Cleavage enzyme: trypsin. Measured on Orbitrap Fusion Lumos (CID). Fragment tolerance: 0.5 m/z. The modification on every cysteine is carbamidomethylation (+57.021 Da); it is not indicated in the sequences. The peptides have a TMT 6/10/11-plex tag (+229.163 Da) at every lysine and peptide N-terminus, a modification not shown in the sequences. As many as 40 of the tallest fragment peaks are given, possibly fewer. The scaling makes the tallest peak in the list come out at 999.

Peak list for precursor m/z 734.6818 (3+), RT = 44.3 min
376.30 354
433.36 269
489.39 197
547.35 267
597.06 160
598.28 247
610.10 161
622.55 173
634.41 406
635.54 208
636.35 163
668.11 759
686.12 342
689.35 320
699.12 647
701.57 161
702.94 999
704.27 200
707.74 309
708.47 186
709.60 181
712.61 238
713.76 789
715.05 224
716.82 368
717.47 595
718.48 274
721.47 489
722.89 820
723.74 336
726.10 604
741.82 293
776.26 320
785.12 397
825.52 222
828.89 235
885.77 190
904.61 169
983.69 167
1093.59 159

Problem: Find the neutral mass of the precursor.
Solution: Using (m/z − 1.00728) × 3, the mass is 2201.024 Da.

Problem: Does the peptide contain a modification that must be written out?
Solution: Yes, it bears oxidation on M9.

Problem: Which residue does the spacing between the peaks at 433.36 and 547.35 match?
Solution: Observed 113.99, residue mass 114.04, matched to asparagine (N).

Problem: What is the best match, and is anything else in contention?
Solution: SHSGNISCM[+15.9949]DFSSNGK, 0.99

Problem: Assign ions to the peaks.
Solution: 376.30 is y1 | 433.36 is y2 | 547.35 is y3 | 634.41 is y4 | 721.47 is y5 | 689.35 is y10++ | 598.28 is b4 | 825.52 is b6 | 668.11 is b10++ | 741.82 is b11++ | 785.12 is b12++ | 885.77 is b14++ | 635.54 is y4 13C

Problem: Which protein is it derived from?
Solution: Transducin beta-like protein 2 (TBL2, Q9Y4P3), residues 88 to 103.